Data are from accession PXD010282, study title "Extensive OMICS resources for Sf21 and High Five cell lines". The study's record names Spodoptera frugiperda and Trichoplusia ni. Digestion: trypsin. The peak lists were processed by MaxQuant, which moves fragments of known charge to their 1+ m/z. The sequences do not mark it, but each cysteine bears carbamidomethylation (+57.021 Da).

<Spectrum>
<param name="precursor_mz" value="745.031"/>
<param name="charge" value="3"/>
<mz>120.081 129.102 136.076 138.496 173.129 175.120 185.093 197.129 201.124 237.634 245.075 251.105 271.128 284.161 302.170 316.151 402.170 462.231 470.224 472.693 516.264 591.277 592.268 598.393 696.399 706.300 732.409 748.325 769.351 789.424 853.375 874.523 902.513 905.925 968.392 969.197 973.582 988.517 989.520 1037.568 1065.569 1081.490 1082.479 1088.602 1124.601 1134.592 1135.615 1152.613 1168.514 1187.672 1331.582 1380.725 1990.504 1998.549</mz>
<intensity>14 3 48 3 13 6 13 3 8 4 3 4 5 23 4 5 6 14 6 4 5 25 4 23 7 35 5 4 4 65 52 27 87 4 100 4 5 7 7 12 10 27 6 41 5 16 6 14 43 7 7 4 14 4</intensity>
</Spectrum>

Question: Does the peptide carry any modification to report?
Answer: No, none to report.

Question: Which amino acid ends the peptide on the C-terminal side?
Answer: That is arginine (R).

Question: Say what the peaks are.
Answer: 175.120 -> y1 +R; 462.231 -> y4 +TGE; 591.277 -> y5 +E; 706.300 -> y6 +D; 853.375 -> y7 +F; 968.392 -> y8 +D; 1081.490 -> y9 +L; 1168.514 -> y10 +S; 1331.582 -> y11 +Y; 732.409 -> b6; 789.424 -> b7 +G; 902.513 -> b8 +L; 1065.569 -> b9 +Y; 1152.613 -> b10 +S; 1380.725 -> b12 +LD; 120.081 -> b2-17^2+; 1134.592 -> b10-18; 874.523 -> a8; 173.129 -> int. SL-28; 201.124 -> int. SL; 251.105 -> int. YS; 316.151 -> int. SLD; 136.076 -> Y immonium

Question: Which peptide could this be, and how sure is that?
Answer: VRDIFTGLYSLDFDETGER
Confidence: 0.99
Other possibilities: none found

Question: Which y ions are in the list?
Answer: y1, y4, y5, y6, y7, y8, y9, y10 and y11.